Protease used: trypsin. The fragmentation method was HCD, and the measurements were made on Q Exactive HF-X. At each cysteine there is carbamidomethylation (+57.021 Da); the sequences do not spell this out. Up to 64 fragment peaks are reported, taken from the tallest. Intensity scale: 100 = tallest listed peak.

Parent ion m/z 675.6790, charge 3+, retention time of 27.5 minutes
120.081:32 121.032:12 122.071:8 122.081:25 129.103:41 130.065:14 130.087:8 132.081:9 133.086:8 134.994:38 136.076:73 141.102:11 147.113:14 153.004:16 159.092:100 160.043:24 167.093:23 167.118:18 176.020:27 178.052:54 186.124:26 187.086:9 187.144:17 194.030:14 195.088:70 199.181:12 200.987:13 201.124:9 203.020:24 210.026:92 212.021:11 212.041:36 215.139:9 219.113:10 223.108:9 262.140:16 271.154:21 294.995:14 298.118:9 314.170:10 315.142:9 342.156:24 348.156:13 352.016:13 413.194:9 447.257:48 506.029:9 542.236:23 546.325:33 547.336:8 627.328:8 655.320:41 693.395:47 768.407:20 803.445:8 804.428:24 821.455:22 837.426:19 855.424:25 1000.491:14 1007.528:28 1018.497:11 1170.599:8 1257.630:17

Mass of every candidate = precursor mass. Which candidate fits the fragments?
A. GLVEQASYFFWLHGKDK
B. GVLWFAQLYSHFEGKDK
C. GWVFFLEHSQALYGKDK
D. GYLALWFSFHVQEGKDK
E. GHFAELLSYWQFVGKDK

E, sequence GHFAELLSYWQFVGKDK.

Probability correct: 99%
Fragment annotation:
120.08 → imm F
129.10 → y1-H2O
130.09 → y1-NH3
136.08 → imm Y
147.11 → y1
159.09 → imm W
167.09 → a2
186.12 → internal GK
195.09 → b2
201.12 → internal LS
219.11 → internal FA
262.14 → y2
314.17 → internal AEL
342.16 → b3
348.16 → internal FAE
413.19 → b4
447.26 → y4
542.24 → b5
546.33 → y5
627.33 → a6
655.32 → b6
693.40 → y6
768.41 → b7
803.45 → y7-H2O
804.43 → y7-NH3
821.46 → y7
837.43 → b8-H2O
1000.49 → b9-H2O
1007.53 → y8
1018.50 → b9
1170.60 → y9
1257.63 → y10